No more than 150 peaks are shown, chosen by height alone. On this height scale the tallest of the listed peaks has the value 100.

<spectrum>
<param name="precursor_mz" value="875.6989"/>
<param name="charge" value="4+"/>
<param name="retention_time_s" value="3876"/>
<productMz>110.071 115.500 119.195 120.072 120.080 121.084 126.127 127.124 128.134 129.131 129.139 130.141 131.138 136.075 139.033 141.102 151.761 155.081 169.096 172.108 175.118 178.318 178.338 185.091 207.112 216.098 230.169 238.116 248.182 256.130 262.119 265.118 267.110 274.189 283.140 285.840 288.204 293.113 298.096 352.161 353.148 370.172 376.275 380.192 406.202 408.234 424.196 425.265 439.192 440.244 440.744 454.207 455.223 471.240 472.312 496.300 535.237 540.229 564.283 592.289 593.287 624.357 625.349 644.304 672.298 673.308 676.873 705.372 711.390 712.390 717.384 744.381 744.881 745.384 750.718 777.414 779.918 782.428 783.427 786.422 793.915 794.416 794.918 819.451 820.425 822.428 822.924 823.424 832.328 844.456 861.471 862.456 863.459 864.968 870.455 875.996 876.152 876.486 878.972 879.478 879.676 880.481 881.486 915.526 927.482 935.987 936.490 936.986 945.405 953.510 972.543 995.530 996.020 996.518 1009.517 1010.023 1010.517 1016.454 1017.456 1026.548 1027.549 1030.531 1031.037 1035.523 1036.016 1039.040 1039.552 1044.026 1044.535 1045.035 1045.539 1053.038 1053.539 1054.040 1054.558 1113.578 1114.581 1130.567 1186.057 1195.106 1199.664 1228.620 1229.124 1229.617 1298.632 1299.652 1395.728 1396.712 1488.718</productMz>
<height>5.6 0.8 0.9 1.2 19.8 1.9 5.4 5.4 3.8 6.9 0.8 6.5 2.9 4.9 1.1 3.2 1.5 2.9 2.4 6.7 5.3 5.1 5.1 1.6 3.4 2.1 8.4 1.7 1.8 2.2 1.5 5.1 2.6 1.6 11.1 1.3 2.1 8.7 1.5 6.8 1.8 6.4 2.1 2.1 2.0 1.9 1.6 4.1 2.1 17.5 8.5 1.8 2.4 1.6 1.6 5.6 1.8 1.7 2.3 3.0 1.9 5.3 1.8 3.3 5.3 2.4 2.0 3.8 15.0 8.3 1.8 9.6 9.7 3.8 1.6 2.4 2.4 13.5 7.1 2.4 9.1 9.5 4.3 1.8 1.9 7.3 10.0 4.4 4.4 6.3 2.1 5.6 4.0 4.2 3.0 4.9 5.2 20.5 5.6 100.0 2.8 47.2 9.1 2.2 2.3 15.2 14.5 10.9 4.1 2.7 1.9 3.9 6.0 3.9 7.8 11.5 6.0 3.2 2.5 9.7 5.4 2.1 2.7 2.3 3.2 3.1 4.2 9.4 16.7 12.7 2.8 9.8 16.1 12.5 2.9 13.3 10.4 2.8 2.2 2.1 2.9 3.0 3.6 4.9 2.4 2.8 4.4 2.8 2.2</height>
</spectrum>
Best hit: YEIEHC(cam)LANK(tmt)VGLNFSPGQSFPASQAHLR [confident, 99%]
Calculated mass: 3498.7669 Da | Mass error: -0.1 ppm | Bond coverage: 24 of 28 | From protein: Alpha-2-macroglobulin (A2M, Q7SIH1) | Position in protein: 558-586 | Protein's organism: Bos taurus | Measured neutral mass: 3498.766 Da | Residues the ladder does not order: Y1-E2, N9-K10, P17-Q19
Fragment ions: 110.071 H immonium; 120.080 F immonium; 121.084 F immonium isotope; 126.127 tag reporter; 127.124 tag reporter; 128.134 tag reporter; 129.131 tag reporter; 129.139 tag reporter; 130.141 tag reporter; 131.138 tag reporter; 136.075 Y immonium; 141.102 PA-CO internal; 155.081 PG internal; 169.096 PA internal; 175.118 y1; 185.091 SP internal; 216.098 QS internal; 230.169 tag ion; 256.130 PAS internal; 262.119 NF internal; 265.118 a2; 267.110 EH internal; 283.140 PGQ internal; 288.204 y2; 293.113 b2; 298.096 HC(cam) internal; 370.172 SPGQ internal; 380.192 IEH internal; 406.202 b3; 408.234 y3-NH3; 424.196 SQAH internal; 425.265 y3; 440.244 y8²⁺; 440.744 y8²⁺ isotope; 455.223 PASQA internal; 472.312 NK(tmt) internal; 496.300 y4; 535.237 b4; 624.357 y5; 644.304 a5; 672.298 b5; 711.390 y6; 712.390 y6 isotope; 744.381 b10²⁺; 744.881 b10²⁺ isotope; 745.384 b10²⁺ 2nd isotope; 782.428 y7; 783.427 y7 isotope; 793.915 b11²⁺; 794.416 b11²⁺ isotope; 794.918 b11²⁺ 2nd isotope; 822.428 b12²⁺; 822.924 b12²⁺ isotope; 823.424 b12²⁺ 2nd isotope; 832.328 b6; 861.471 y8-H2O; 862.456 y8-NH3; 863.459 y8-NH3 isotope; 870.455 b13-NH3²⁺; 878.972 b13²⁺; 879.478 y8; 880.481 y8 isotope; 881.486 y8 2nd isotope; 927.482 b14-NH3²⁺; 935.987 b14²⁺; 936.490 b14²⁺ isotope; 936.986 b14²⁺ 2nd isotope; 945.405 b7; 1009.517 b15²⁺; 1010.023 b15²⁺ isotope; 1010.517 b15²⁺ 2nd isotope; 1016.454 b8; 1017.456 b8 isotope; 1026.548 y9; 1027.549 y9 isotope; 1044.026 b16-H2O²⁺; 1044.535 b16-NH3²⁺; 1045.035 b16-NH3²⁺ isotope; 1045.539 b16-NH3²⁺ 2nd isotope; 1053.038 b16²⁺; 1053.539 b16²⁺ isotope; 1054.040 b16²⁺ 2nd isotope; 1113.578 y10; 1114.581 y10 isotope; 1228.620 b20-H2O²⁺; 1229.124 b20-H2O²⁺ isotope; 1229.617 b20-H2O²⁺ 2nd isotope; 1395.728 y13

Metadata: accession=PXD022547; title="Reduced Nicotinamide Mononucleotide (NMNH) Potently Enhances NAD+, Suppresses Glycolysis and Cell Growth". This sample is of Homo sapiens origin. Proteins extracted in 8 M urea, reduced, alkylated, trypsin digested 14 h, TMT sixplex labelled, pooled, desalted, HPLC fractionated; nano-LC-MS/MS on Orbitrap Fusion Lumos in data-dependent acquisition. Sample details: material: cultured cells. Cleaved with trypsin. For these measurements the instrument was Orbitrap Fusion Lumos and fragmentation was done by HCD.